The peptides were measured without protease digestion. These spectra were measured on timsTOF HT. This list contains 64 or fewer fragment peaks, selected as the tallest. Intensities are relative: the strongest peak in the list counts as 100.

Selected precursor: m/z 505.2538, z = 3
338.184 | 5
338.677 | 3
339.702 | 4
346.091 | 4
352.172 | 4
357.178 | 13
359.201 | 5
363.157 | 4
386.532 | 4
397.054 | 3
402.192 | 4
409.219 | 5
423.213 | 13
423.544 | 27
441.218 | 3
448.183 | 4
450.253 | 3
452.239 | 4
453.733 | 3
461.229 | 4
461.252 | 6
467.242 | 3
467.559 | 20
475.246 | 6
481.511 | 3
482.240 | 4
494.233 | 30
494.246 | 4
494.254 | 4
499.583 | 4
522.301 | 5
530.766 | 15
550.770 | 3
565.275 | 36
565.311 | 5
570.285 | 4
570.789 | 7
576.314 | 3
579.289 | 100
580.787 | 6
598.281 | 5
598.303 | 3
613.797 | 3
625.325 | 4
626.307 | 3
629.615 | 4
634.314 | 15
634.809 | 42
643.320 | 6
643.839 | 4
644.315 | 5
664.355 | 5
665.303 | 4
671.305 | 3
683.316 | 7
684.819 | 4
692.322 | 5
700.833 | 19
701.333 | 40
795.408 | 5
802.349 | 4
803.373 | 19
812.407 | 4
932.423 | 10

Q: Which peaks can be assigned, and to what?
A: 494.233 y4, 565.275 y5, 803.373 y7, 402.192 y7^2+, 932.423 y8, 530.766 y9^2+, 579.289 y10^2+, 386.532 y10^3+, 643.320 y11^2+, 700.833 y12^2+, 467.559 y12^3+, 357.178 b3, 812.407 b7, 475.246 b8^2+, 570.285 y10-H2O^2+, 634.314 y11-H2O^2+, 634.809 y11-NH3^2+, 692.322 y12-NH3^2+, 499.583 precursor-NH3^3+

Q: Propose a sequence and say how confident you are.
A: IDQPKETHAFGRD (0.99)